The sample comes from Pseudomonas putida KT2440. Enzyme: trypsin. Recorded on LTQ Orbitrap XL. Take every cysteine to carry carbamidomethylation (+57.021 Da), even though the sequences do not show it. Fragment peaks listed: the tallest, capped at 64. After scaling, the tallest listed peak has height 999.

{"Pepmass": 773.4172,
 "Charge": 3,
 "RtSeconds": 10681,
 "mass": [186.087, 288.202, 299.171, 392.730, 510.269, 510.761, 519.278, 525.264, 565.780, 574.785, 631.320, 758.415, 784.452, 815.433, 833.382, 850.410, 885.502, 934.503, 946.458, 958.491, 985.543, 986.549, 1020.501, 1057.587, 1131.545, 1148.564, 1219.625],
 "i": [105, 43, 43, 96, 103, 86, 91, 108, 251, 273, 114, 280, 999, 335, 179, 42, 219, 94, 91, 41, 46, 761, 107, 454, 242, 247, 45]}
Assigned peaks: y7+ (784.452); y7++ (392.730); y8+ (885.502); y9+ (986.549); y10+ (1057.587); b8+ (850.410); b10+ (1020.501); b10++ (510.761); b11+ (1148.564); b11++ (574.785); b12++ (631.320); b8-NH3+ (833.382); b9-NH3+ (946.458); b11-NH3+ (1131.545); b11-H2O++ (565.780); internal GQ (186.087); internal LGQ (299.171); internal PEANI (525.264)
Plausible peptides:
* QVGDHLAELGQLATTPEANIIK: 90%
Modifications: none | Molecular formula: C101H168N28O34 | Calculated monoisotopic mass: 2317.2278 Da | Matched intensity: 80% | Backbone bonds with an ion: 7 of 21 | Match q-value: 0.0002 | Precursor neutral mass: 2317.230 Da | Residues the ladder does not order: Q1-E8, L9-G10, P16-K22